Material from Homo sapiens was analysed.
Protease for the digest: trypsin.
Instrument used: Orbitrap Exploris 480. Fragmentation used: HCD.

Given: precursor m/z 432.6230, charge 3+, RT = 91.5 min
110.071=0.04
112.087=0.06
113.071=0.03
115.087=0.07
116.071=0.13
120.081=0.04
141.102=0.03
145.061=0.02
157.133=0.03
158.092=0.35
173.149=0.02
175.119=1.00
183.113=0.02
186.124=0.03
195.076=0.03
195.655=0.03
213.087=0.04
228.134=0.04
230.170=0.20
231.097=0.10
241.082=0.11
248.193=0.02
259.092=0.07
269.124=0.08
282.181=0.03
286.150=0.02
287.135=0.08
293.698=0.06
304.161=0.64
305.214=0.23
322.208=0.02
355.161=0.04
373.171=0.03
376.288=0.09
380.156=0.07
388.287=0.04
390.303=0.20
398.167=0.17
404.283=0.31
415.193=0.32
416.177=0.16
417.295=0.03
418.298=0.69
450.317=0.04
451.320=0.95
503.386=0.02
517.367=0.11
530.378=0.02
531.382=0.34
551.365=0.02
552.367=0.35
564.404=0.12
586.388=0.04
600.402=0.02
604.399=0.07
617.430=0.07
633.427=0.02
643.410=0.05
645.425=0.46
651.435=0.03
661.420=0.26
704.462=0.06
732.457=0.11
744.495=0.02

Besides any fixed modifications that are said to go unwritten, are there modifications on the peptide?
Yes - a TMTpro tag on the N-terminus and a TMTpro tag on K7.

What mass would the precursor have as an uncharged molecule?
Result 1294.847 Da; calc: (m/z − 1.00728) × 3.

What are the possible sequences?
{"[TMTpro]-VLSGALK[TMTpro]": "98%"}

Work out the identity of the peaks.
305.21: tag ion
376.29: a1
404.28: b1
451.32: y1
517.37: b2
564.40: y2
586.39: b3-H2O
604.40: b3
617.43: y3-H2O
633.43: a4
643.41: b4-H2O
661.42: b4
704.46: a5
732.46: b5

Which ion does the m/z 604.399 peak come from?
Assignment for m/z 604.399: b3, i.e. the first 3 residues (VLS), charge 1+.

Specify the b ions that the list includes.
b1, b2, b3, b4 and b5.

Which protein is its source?
Ethylmalonyl-CoA decarboxylase (ECHDC1, Q9NTX5), residues 211 to 217.